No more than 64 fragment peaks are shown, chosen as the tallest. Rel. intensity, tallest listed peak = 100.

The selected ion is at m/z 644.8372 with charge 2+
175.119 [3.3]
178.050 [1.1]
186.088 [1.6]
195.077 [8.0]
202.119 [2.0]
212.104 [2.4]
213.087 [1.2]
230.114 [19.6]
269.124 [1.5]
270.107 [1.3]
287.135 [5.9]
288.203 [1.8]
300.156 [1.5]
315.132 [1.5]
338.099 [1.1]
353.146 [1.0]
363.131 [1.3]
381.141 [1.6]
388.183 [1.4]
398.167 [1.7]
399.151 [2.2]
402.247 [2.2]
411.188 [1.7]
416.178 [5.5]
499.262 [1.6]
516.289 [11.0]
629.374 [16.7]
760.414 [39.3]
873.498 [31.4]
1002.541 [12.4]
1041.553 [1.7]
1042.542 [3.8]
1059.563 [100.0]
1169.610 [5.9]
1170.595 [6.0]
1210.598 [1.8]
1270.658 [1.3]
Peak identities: {"175.119": "y1", "288.203": "y2", "402.247": "y3", "516.289": "y4", "629.374": "y5", "760.414": "y6", "873.498": "y7", "1002.541": "y8", "1059.563": "y9", "230.114": "b2", "287.135": "b3", "416.178": "b4", "499.262": "y4-NH3", "1041.553": "y9-H2O", "1042.542": "y9-NH3", "1169.610": "y10-H2O", "1170.595": "y10-NH3", "212.104": "b2-H2O", "213.087": "b2-NH3", "269.124": "b3-H2O", "270.107": "b3-NH3", "398.167": "b4-H2O", "399.151": "b4-NH3", "202.119": "a2", "388.183": "a4", "186.088": "QG internal", "300.156": "GEI internal", "315.132": "QGE internal"}
Peptide call: TQGEIMINNIR [0.99]
Modifications: none
Elemental formula: C53H93N17O18S
Share of listed intensity explained: 94%
Bond coverage: 9 of 10
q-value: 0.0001
Neutral mass: 1287.660 Da
Order not shown by the fragments: T1-Q2

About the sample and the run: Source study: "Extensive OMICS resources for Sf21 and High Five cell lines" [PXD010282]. Species listed for the study: Spodoptera frugiperda and Trichoplusia ni. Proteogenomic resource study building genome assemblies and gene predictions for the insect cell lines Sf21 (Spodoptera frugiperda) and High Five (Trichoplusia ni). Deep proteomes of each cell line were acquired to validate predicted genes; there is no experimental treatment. Recorded for this sample: strain: High Five; material: cells; extract: tryptic peptides, high pH reversed-phase prefractionated; method: MaxQuant Andromeda peak list, HCD FTMS. Enzyme: trypsin. Where isotope peaks gave a fragment's charge, it was converted to its singly charged m/z.